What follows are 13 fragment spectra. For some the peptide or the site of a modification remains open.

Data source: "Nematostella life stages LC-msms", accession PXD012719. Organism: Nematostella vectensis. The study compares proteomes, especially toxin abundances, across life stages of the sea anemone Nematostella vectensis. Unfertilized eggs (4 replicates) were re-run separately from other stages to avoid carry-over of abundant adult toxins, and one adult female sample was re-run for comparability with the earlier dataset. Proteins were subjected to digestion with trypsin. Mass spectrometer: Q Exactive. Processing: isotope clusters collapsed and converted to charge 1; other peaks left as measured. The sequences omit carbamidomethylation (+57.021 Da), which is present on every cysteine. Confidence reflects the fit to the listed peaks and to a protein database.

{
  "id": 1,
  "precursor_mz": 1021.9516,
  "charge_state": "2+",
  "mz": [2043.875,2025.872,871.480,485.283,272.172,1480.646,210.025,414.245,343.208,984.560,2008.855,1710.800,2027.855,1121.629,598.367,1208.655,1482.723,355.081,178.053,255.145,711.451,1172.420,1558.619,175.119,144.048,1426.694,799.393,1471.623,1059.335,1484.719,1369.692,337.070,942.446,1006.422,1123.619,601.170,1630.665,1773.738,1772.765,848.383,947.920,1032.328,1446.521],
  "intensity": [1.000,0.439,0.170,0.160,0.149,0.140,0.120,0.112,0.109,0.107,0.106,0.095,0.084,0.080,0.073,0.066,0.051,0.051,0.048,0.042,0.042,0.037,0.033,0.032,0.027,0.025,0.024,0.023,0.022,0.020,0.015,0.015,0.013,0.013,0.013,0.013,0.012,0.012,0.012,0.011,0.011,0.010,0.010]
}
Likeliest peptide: CGDNNGGCSHLCLLAAAPR, 99%
Formula: C80H131N29O28S3
Theoretical neutral mass: 2041.8880 Da
Precursor mass error: +0.3 ppm
Intensity explained: 38%
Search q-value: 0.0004
Residues the ladder does not order: C1-D3, G6-C8
Fragment matches:
871.48  y8
485.28  y5
272.17  y2
414.25  y4
343.21  y3
984.56  y9
1710.80  y16
1121.63  y10
598.37  y6
1208.66  y11
1482.72  y14
255.15  y2-NH3
711.45  y7
1172.42  b11
1558.62  b14
175.12  y1
1059.34  b10
601.17  b6-NH3

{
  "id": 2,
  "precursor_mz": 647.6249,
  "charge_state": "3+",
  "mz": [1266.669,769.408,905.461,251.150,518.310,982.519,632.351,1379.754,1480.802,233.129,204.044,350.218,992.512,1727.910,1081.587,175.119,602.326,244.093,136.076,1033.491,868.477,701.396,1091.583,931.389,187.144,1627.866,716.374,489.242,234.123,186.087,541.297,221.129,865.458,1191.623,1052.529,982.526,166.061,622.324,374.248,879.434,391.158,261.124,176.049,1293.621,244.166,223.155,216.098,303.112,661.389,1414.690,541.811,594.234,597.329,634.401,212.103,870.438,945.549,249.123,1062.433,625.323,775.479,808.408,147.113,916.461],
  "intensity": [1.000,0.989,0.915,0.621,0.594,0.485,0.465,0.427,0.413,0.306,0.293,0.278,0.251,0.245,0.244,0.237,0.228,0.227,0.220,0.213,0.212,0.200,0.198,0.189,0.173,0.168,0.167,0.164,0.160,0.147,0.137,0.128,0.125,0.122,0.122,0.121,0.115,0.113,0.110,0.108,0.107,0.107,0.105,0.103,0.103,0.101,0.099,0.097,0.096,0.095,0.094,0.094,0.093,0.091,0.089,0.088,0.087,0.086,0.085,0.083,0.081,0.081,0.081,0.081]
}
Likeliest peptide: ERDNWTEMYAQWSPK, 90%
Formula: C86H121N23O27S
Theoretical neutral mass: 1939.8523 Da
Precursor mass error: +0.3 ppm
Intensity explained: 7%
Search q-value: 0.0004
Residues the ladder does not order: E1-E7, A10-S13
Fragment matches:
136.08  Imm-Y
931.39  b7
716.37  y6
879.43  y7
244.17  y2
1062.43  b8
147.11  y1

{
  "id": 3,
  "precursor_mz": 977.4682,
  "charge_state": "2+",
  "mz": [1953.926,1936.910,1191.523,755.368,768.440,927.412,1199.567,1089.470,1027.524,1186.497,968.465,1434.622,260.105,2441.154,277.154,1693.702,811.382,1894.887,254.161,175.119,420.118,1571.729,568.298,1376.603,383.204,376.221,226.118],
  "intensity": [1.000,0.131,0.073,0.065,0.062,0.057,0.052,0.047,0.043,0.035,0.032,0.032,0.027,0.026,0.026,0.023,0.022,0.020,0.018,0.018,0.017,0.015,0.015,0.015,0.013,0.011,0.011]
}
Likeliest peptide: RPEGSLDGDSGDVSLFFR, 90%
Formula: C84H128N24O30
Theoretical neutral mass: 1952.9228 Da
Precursor mass error: -0.5 ppm
Intensity explained: 74%
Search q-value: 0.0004
Residues the ladder does not order: R1-P2, G4-D7, G8-D9, S10-D12, V13-F17
Fragment matches:
1953.93  p
755.37  b7
768.44  y6
927.41  b9
1199.57  y11
1027.52  y9
1186.50  b12
968.47  p-H2O 2+
254.16  b2
175.12  y1
1571.73  y15
383.20  b3

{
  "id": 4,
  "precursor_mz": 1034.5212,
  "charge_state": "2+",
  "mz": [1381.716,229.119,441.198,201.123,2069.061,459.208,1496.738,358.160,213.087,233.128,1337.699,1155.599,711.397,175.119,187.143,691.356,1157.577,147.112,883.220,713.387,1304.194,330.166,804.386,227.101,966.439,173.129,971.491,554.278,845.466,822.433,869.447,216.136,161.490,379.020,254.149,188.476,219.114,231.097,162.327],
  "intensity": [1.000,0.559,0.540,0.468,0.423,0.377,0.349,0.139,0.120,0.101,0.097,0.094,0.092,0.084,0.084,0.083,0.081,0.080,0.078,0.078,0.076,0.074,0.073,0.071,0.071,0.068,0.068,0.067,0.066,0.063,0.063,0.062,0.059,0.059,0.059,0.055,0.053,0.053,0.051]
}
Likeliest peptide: DLETIDPEFYNSLVWVK, 90%
Formula: C97H142N20O30
Theoretical neutral mass: 2067.0201 Da
Precursor mass error: +3.8 ppm
Intensity explained: 66%
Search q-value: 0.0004
Residues the ladder does not order: D1-L2, P7-E8, F9-V16
Fragment matches:
1381.72  y11
229.12  b2
441.20  b4-H2O
201.12  a2
459.21  b4
1496.74  y12
358.16  b3
213.09  internal DP
1155.60  y9
691.36  y11 2+
147.11  y1
330.17  a3
227.10  internal PE
554.28  b5-H2O
231.10  internal ET

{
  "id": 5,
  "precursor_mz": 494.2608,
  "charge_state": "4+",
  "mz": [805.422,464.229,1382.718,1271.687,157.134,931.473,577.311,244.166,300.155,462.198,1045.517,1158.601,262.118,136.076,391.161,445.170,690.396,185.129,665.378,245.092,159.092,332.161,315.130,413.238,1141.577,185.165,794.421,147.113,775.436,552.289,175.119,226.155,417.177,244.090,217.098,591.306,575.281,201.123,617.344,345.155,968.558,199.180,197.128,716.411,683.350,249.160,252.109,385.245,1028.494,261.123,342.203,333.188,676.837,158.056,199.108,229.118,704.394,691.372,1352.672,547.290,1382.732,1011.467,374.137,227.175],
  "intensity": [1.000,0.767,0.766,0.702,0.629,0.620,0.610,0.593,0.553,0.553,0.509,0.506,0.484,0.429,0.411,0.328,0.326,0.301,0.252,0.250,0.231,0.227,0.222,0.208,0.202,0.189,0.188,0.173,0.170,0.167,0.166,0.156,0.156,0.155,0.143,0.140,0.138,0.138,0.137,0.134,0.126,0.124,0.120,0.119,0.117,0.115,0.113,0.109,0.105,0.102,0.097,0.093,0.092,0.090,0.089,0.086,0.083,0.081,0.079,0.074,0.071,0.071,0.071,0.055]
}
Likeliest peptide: FNEAIQILNHELGNHPK, 99%
Formula: C88H136N26O26
Theoretical neutral mass: 1973.0119 Da
Precursor mass error: +1.1 ppm
Intensity explained: 59%
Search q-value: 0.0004
Residues the ladder does not order: F1-N2, G13-H15
Fragment matches:
1382.72  y12-NH3
1271.69  y11
157.13  internal AI-CO
931.47  y8
244.17  y2
300.16  internal ELG
462.20  b4
1045.52  y9
1158.60  y10
262.12  b2
391.16  b3
445.17  b4-NH3
185.13  internal AI
665.38  y6
245.09  b2-NH3
315.13  internal NEA
1141.58  y10-NH3
794.42  y7
147.11  y1
552.29  y5
226.16  y2-H2O
244.09  internal NE
575.28  b5
199.18  internal IL-CO
252.11  internal NH
1028.49  y9-NH3
333.19  y6 2+
691.37  y12-H2O 2+
547.29  a5
374.14  b3-NH3
227.18  internal IL

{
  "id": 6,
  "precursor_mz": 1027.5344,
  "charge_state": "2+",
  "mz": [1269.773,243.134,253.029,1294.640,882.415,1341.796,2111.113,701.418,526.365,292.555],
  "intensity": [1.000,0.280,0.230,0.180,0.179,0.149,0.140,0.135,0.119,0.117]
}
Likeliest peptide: ELIYQLLDALPTMFSGSR, 60%; other, 40%
Fragment matches:
243.13  b2
1294.64  y12
882.42  y8

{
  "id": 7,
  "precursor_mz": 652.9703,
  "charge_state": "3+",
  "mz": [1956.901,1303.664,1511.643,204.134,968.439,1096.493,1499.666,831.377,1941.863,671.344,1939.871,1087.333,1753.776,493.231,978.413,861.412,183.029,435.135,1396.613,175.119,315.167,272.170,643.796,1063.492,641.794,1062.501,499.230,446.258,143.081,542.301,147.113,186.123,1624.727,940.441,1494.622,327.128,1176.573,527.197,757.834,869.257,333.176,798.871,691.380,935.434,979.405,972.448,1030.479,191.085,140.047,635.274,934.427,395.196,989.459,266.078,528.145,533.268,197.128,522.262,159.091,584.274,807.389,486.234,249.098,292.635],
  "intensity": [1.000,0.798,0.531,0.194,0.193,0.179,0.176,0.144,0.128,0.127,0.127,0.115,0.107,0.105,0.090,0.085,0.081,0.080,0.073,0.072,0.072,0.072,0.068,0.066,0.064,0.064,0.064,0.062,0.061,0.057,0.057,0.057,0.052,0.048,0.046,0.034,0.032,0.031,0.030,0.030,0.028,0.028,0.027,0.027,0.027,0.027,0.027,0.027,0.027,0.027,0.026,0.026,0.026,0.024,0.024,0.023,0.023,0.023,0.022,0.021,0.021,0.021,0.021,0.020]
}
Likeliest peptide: RGQTVECHQWNDIEGK, 99%
Formula: C81H125N27O28S
Theoretical neutral mass: 1955.8908 Da
Precursor mass error: -0.9 ppm
Intensity explained: 55%
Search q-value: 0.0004
Residues the ladder does not order: R1-T4
Fragment matches:
1956.90  p
1511.64  b12
204.13  y2
968.44  b8
1096.49  b9
831.38  b7
671.34  b6
1753.78  b14
861.41  y7
1396.61  b11
315.17  y3-H2O
641.79  b10 2+
446.26  y4
542.30  b5
147.11  y1
186.12  y2-H2O
1624.73  b13
940.44  a8
1494.62  b12-NH3
757.83  y12 2+
333.18  y3
972.45  y8-NH3
635.27  y10-NH3 2+
989.46  y8
159.09  Imm-W
486.23  y8-H2O 2+

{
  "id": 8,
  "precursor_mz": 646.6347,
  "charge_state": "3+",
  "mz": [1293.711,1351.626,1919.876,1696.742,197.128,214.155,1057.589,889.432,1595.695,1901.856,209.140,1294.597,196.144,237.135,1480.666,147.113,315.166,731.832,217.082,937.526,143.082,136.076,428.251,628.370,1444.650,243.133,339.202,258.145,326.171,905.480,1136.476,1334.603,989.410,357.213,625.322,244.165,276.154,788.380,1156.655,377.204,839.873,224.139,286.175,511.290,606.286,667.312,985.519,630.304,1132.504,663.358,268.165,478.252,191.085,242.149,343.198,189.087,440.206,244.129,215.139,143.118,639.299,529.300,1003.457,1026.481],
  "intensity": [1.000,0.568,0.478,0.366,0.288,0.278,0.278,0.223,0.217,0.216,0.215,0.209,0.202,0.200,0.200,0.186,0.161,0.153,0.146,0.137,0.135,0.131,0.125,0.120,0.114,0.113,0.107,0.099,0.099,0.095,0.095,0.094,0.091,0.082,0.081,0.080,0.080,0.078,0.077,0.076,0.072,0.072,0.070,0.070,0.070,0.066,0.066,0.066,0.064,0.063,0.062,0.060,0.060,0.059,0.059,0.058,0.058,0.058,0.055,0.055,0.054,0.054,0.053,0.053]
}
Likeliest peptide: QITDEGPNGHTYFTTEK, 99%
Formula: C84H124N22O31
Theoretical neutral mass: 1936.8803 Da
Precursor mass error: +1.0 ppm
Intensity explained: 46%
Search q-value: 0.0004
Residues the ladder does not order: Q1-I2, P7-G9
Fragment matches:
1351.63  y12
1696.74  y15
197.13  internal IT-H2O
214.16  a2
889.43  y7
1595.70  y14
1294.60  y11
1480.67  y13
147.11  y1
731.83  y13-H2O 2+
217.08  internal TD
136.08  Imm-Y
258.15  y2-H2O
326.17  b3-NH3
1334.60  y12-NH3
625.32  y5
276.15  y2
788.38  y6
377.20  y3
839.87  y15-H2O 2+
224.14  b2-H2O
667.31  y12-H2O 2+
1132.50  b11-H2O
478.25  y4
242.15  b2
343.20  b3
189.09  internal TD-CO
215.14  internal IT
639.30  y11-NH3 2+
1026.48  y8

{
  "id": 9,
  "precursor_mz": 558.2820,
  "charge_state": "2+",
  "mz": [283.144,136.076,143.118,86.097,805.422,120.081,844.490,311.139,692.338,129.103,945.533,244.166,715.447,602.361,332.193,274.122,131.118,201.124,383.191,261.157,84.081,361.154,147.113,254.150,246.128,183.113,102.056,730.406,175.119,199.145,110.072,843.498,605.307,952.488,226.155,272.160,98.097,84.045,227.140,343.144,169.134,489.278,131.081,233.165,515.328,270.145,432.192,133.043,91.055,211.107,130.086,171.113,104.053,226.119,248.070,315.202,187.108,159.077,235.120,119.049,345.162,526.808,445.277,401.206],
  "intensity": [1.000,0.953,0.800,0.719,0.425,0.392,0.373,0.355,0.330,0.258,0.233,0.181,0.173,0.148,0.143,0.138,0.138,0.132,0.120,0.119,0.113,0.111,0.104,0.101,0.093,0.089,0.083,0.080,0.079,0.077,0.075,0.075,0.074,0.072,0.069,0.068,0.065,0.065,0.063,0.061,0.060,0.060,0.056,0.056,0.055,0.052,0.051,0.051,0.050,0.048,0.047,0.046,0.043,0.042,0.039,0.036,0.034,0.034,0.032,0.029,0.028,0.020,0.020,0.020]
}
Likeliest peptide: YFISCIANK, 99%
Formula: C51H78N12O14S
Theoretical neutral mass: 1114.5481 Da
Precursor mass error: +1.2 ppm
Intensity explained: 61%
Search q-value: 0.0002
Residues the ladder does not order: none
Fragment matches:
283.14  a2
136.08  Imm-Y
86.10  Imm-L/I
805.42  y7
120.08  Imm-F
311.14  b2
692.34  y6
129.10  y1-H2O
332.19  y3
274.12  internal CI
201.12  internal IS
261.16  y2
84.08  Imm-K-NH3
361.15  internal ISC
147.11  y1
246.13  internal CI-CO
183.11  internal IS-H2O
605.31  y5
952.49  y8
343.14  internal ISC-H2O
432.19  internal SCIA
133.04  Imm-C(cam)
130.09  y1-NH3
248.07  internal SC
345.16  internal CIA
445.28  y4

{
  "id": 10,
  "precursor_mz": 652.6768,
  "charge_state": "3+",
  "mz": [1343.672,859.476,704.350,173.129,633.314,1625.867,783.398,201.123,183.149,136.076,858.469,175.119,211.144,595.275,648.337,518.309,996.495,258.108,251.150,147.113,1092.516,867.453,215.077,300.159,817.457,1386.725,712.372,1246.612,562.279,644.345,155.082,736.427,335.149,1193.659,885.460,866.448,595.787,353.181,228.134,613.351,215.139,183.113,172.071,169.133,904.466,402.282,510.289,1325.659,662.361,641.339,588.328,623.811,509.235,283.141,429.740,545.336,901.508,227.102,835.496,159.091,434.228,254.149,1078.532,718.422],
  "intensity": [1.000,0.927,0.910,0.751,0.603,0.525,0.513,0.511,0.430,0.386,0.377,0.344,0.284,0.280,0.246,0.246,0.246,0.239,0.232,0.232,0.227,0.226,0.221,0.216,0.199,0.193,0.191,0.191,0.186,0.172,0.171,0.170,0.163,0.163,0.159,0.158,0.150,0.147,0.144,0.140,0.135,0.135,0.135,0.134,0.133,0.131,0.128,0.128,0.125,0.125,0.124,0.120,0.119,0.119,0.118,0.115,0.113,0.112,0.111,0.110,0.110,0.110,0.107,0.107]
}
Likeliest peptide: TVIGELPPASSSLAANICR, 99%
Formula: C83H142N24O28S
Theoretical neutral mass: 1955.0146 Da
Precursor mass error: -3.1 ppm
Intensity explained: 35%
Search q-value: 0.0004
Residues the ladder does not order: T1-V2, I3-L6, P8-A9, S12-L13, N16-I17
Fragment matches:
1343.67  y13
704.35  y6
173.13  a2
633.31  y5
201.12  b2
175.12  y1
1246.61  y12
562.28  y4
335.15  y2
353.18  internal PPAS
613.35  b6
183.11  b2-H2O
904.47  y8
1325.66  y13-H2O
623.81  y12 2+
1078.53  y10

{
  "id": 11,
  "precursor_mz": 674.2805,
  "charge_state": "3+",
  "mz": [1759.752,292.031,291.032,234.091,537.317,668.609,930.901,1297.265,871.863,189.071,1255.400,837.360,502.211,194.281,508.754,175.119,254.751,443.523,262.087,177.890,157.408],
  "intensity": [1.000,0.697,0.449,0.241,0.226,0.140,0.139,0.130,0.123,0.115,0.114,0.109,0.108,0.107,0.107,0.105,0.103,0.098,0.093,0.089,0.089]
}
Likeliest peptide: CTSNSQCCDQKDYAKR, 90%
Formula: C77H125N27O31S3
Theoretical neutral mass: 2019.8197 Da
Precursor mass error: -0.0 ppm
Intensity explained: 47%
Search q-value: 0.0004
Residues the ladder does not order: S3-D12, Y13-K15
Fragment matches:
1759.75  y14
234.09  a2
537.32  y4
668.61  p-NH3 3+
930.90  y15 2+
871.86  y14-NH3 2+
175.12  y1
262.09  b2

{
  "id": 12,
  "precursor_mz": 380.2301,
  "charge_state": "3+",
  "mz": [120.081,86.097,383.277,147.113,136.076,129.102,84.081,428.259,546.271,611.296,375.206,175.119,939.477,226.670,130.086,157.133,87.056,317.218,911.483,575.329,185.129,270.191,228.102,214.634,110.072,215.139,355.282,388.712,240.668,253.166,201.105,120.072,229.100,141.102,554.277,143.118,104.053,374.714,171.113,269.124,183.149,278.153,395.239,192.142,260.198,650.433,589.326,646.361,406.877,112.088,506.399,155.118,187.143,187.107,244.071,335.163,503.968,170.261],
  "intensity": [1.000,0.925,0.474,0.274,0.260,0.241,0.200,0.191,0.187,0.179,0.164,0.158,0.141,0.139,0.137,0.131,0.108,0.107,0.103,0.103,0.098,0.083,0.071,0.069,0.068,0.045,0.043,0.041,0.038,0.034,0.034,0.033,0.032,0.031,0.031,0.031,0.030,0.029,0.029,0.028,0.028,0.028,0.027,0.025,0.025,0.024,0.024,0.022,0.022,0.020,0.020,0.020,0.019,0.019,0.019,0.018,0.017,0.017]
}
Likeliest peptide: LRIPIGNPMK, 99%
Formula: C51H91N15O12S
Theoretical neutral mass: 1137.6692 Da
Precursor mass error: -0.7 ppm
Intensity explained: 47%
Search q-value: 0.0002
Residues the ladder does not order: L1-R2
Fragment matches:
86.10  Imm-L/I
383.28  b3
147.11  y1
129.10  y1-H2O
84.08  Imm-K-NH3
546.27  y5
375.21  y3
130.09  y1-NH3
87.06  Imm-N
270.19  b2
355.28  a3
240.67  b4 2+
253.17  b2-NH3
104.05  Imm-M
269.12  internal GNP
278.15  y2
192.14  b3 2+
650.43  b6
112.09  Imm-R-NH3

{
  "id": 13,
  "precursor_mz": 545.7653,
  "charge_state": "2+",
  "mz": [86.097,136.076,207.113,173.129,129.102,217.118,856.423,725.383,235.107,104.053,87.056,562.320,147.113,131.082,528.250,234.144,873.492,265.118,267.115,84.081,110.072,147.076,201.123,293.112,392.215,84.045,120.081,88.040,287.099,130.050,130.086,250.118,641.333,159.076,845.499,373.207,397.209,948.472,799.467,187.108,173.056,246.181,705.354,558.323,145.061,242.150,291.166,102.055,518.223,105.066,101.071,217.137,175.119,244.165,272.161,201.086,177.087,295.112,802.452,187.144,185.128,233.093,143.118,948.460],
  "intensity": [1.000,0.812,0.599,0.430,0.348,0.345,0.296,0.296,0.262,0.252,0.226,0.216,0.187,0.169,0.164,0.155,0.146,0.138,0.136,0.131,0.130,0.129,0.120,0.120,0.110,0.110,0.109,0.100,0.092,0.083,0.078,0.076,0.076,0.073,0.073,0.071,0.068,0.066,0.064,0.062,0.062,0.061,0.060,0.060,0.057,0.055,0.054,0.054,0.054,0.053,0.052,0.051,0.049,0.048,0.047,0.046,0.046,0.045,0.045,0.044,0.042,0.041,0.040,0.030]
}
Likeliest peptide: AYMYGITGSK, 99%
Formula: C49H75N11O15S
Theoretical neutral mass: 1089.5165 Da
Precursor mass error: -0.4 ppm
Intensity explained: 61%
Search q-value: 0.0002
Residues the ladder does not order: A1-Y2, G5-I6
Fragment matches:
86.10  Imm-L/I
136.08  Imm-Y
207.11  a2
129.10  y1-H2O
217.12  y2-NH3
856.42  y8
725.38  y7
235.11  b2
104.05  Imm-M
562.32  y6
147.11  y1
131.08  internal TG-CO
234.14  y2
267.12  internal YM-CO
84.08  Imm-K-NH3
392.22  y4
130.09  y1-NH3
159.08  internal TG
145.06  internal GS
291.17  y3
272.16  internal GIT
295.11  internal YM